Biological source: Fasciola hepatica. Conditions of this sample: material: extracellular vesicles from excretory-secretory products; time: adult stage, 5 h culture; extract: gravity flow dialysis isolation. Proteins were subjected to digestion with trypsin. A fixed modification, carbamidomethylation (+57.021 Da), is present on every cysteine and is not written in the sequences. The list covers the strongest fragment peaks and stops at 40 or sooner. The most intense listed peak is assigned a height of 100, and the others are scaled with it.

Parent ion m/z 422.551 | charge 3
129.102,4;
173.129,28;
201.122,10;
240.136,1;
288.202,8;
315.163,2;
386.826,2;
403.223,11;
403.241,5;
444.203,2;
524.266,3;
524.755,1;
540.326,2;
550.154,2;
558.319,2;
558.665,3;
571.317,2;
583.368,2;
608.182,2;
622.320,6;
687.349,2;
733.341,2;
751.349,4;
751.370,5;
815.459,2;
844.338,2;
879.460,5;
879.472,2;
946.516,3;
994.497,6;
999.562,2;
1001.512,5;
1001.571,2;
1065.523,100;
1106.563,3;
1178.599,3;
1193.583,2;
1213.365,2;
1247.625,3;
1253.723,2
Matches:
* SIADKESLM(+15.99)QK 99%
Modified residues: oxidation on M9 | Molecular formula: C52H92N14O20S | Monoisotopic mass: 1264.6333 Da | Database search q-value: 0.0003 | From protein: Williams-beuren syndrome critical region protein (D915_008989, A0A4E0RXD8) | Position in protein: 55-65 | Species: Fasciola hepatica | Observed mass: 1264.631 Da | Residues the ladder does not order: S7-K11
Peak labels: {"622.320": "y5", "751.370": "y6", "879.460": "y7", "994.497": "y8", "1065.523": "y9", "1178.599": "y10", "201.122": "b2", "129.102": "y1-H2O", "733.341": "y6-H2O", "815.459": "y7-CH4SO", "524.266": "y9-H2O++", "524.755": "y9-NH3++", "173.129": "a2"}